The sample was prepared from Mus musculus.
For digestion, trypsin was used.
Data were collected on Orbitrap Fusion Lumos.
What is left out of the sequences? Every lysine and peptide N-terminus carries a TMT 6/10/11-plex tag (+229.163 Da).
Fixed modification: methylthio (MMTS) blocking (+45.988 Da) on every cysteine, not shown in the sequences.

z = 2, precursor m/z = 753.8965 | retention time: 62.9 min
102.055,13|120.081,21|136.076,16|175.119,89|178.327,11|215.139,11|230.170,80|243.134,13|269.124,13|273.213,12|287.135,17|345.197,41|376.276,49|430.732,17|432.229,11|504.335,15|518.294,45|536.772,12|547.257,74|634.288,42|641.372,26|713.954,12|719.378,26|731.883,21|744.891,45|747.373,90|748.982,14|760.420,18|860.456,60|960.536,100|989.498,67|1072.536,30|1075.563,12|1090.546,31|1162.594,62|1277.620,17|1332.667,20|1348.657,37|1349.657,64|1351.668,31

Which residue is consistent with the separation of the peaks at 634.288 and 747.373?
The gap comes to 113.085. The residue that fits is leucine or isoleucine (L/I), residue mass 113.084.

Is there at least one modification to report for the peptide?
Yes, list deamidation on Q10.

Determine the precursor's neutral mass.
It comes to 1505.778 Da, via (m/z − 1.00728) × 2.

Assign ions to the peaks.
| m/z | ion |
|---|---|
| 175.12 | y1 +R |
| 518.29 | y4 +TLQ[Deamidated] |
| 760.42 | y6 +LE |
| 960.54 | y8 +SI |
| 1075.56 | y9 +D |
| 1162.59 | y10 +S |
| 345.20 | b1 +D |
| 432.23 | b2 +S |
| 547.26 | b3 +D |
| 634.29 | b4 +S |
| 747.37 | b5 +I |
| 860.46 | b6 +L |
| 989.50 | b7 +E |
| 1090.55 | b8 +T |
| 1332.67 | b10 +LQ[Deamidated] |
| 287.14 | y2-NH3 |
| 1072.54 | b8-H2O |
| 719.38 | a5 |
| 744.89 | precursor-H2O++ |
| 215.14 | int. TL |
| 243.13 | int. LE |
| 102.06 | immonium E |
| 230.17 | tag ion |

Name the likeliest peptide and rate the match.
DSDSILETLQ[Deamidated]R 99%

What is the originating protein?
NADH dehydrogenase [ubiquinone] flavoprotein 2, mitochondrial (Ndufv2, Q9D6J6), residues 143 to 153.

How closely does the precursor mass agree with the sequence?
The theoretical value, m/z 753.8961, yields a relative error of +0.6 ppm.

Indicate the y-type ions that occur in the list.
y1, y4, y6, y8, y9 and y10.